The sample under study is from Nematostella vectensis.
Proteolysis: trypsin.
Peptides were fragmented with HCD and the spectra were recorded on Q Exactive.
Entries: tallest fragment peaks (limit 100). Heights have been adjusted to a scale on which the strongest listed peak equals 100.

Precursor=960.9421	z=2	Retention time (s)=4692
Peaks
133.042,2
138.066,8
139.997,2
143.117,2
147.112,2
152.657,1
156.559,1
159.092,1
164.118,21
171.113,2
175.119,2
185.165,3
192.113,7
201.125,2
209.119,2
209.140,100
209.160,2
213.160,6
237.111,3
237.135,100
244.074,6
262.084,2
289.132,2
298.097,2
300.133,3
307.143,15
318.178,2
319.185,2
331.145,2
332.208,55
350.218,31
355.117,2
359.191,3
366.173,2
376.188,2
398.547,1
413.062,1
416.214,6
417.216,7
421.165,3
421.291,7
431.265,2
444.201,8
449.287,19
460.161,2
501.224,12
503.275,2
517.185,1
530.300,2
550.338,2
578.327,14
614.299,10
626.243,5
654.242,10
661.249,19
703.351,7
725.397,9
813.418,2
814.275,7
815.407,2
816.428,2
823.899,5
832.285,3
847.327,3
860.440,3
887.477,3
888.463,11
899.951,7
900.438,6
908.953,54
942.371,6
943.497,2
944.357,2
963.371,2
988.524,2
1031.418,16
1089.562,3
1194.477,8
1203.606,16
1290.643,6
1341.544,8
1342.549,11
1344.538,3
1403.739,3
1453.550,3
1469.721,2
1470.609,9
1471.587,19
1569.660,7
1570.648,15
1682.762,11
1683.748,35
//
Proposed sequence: HVLVMFYAP[Oxidation]WC[Carbamidomethyl]GHC[Carbamidomethyl]K, 0.75 / HVLVMFYAPW[Oxidation]C[Carbamidomethyl]GHC[Carbamidomethyl]K, 0.25
Annotated peaks for the first candidate: 133.042 (immonium C(cam)), 147.112 (y1), 159.092 (immonium W), 185.165 (int VL-CO), 209.140 (a2), 213.160 (int VL), 237.135 (b2), 289.132 (y2-H2O), 298.097 (int HC[Carbamidomethyl]), 300.133 (int P[Oxidation]W), 307.143 (y2), 332.208 (b3-H2O), 350.218 (b3), 355.117 (int C[Carbamidomethyl]GH), 421.291 (a4), 444.201 (y3), 449.287 (b4), 460.161 (int P[Oxidation]WC[Carbamidomethyl]), 501.224 (y4), 517.185 (int P[Oxidation]WC[Carbamidomethyl]G), 654.242 (int P[Oxidation]WC[Carbamidomethyl]GH), 661.249 (y5), 814.275 (int P[Oxidation]WC[Carbamidomethyl]GHC[Carbamidomethyl]), 847.327 (y6), 1031.418 (y8), 1194.477 (y9), 1341.544 (y10), 1342.549 (y10 M+1)